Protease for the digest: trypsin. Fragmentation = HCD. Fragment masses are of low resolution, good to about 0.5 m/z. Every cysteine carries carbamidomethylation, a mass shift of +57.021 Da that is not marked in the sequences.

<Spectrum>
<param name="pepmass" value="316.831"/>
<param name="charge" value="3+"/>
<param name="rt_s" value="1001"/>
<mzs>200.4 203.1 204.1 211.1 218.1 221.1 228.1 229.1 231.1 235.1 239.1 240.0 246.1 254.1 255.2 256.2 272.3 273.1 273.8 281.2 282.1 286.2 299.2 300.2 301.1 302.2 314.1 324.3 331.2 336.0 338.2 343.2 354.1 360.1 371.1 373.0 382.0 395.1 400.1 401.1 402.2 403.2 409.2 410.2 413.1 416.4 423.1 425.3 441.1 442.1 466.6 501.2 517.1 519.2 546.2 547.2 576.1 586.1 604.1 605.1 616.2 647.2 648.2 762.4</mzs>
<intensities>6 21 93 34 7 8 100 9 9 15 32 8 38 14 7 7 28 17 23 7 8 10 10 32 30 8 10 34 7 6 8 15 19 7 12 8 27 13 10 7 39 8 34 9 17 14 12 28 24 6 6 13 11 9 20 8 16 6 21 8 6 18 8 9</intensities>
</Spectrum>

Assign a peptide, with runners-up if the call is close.
VSDTHYVK
Est. probability: 0.99

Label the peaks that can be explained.
246.1 [y(2)+ +VK]; 409.2 [y(3)+ +Y]; 546.2 [y(4)+ +H]; 273.8 [y(4)++]; 647.2 [y(5)+ +T]; 324.3 [y(5)++]; 762.4 [y(6)+ +D]; 382.0 [y(6)++]; 425.3 [y(7)++ +S]; 402.2 [b(7)++]; 228.1 [y(2)-H2O+]; 343.2 [b(6)-H2O++]; 410.2 [y(3)+ 13C]; 547.2 [y(4)+ 13C]; 648.2 [y(5)+ 13C]

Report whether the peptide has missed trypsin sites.
No, none.

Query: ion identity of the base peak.
Peak at m/z 228.1, assigned y(2)-H2O+: the last 2 residues (VK), charge 1+ after loss of water.